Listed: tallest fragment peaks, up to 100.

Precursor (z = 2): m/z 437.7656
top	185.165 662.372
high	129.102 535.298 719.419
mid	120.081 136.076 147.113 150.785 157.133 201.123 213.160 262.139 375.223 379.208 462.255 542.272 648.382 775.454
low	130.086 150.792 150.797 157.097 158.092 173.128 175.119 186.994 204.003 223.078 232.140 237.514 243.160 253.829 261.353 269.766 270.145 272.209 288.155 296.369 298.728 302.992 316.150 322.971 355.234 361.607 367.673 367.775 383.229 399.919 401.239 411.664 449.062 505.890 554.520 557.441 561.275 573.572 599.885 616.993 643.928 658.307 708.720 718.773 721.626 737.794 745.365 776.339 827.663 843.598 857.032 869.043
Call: VLSLSLDK (confident, 99%)
Precursor mass error: -0.6 ppm
Bonds covered: 6 of 7
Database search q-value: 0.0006
Stretches of unproven order: S3-L4
Peak annotations: {"y1-H2O": 129.10, "y1-NH3": 130.09, "y1": 147.11, "a2": 185.17, "b2": 213.16, "y2": 262.14, "int. SLS-H2O": 270.15, "int. SLS": 288.16, "int. SLD": 316.15, "y3": 375.22, "int. LSLS": 401.24, "y4": 462.26, "y6": 662.37, "y7": 775.45}

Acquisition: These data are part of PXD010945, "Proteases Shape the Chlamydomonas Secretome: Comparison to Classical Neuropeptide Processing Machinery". Biological source: Chlamydomonas reinhardtii. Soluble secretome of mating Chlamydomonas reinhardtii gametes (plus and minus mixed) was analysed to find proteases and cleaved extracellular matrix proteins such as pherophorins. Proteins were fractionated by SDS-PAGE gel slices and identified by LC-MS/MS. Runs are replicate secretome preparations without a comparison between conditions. Sample conditions: material: soluble secretome of mating gametes; extract: SDS-PAGE gel slice, tryptic digest. Protease used: trypsin. Note that the instrument was Orbitrap Fusion.